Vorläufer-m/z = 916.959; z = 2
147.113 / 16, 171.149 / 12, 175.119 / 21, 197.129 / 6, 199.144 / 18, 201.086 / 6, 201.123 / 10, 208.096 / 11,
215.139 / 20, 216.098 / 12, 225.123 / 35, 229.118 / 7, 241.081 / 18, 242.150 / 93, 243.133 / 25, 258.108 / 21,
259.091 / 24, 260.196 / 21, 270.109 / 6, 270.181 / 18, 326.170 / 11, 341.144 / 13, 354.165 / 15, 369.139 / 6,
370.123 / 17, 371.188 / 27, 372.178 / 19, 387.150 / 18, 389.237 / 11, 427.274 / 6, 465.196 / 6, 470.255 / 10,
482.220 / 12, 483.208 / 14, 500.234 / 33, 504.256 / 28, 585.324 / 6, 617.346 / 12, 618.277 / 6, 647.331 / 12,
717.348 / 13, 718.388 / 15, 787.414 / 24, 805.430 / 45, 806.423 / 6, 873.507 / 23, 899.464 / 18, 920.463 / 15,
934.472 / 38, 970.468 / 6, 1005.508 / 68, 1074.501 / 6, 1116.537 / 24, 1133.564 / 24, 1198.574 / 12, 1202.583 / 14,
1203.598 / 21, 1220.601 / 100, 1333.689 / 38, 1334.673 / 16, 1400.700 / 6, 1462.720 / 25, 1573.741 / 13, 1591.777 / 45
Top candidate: LQEELSQAESTIDELK - 0.99
Theoretical neutral mass: 1831.9051 Da; Explained intensity: 78%; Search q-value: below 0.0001; Protein: Dynactin subunit 1 (DCTN1, Q14203); Protein's organism: Homo sapiens; Order not fixed by the main ion series: L1-Q2
Fragment annotation:
y1+	147.11
y2+	260.20
y3+	389.24
y4+	504.26
y5+	617.35
y6+	718.39
y7+	805.43
y8+	934.47
y9+	1005.51
y10+	1133.56
y11+	1220.60
y12+	1333.69
y13+	1462.72
y14+	1591.78
b2+	242.15
b3+	371.19
b4+	500.23
b8+	899.46
b14+	1573.74
y7-H2O+	787.41
y10-NH3+	1116.54
y11-H2O+	1202.58
b2-NH3+	225.12
b3-NH3+	354.17
b4-H2O+	482.22
b4-NH3+	483.21
b11-H2O+	1198.57
internal TI-H2O	197.13
internal AE	201.09
internal LS	201.12
internal TI	215.14
internal SQ	216.10
internal ID	229.12
internal EE-H2O	241.08
internal EL	243.13
internal QE	258.11
internal EE	259.09
internal QEE-H2O	369.14
internal EEL	372.18
internal QEE	387.15

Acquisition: Organism of origin: Homo sapiens. Experimental condition: material: primary meningeal cells; extract: tryptic digest, total proteome. Digested with trypsin. The peptides were measured on Q Exactive HF.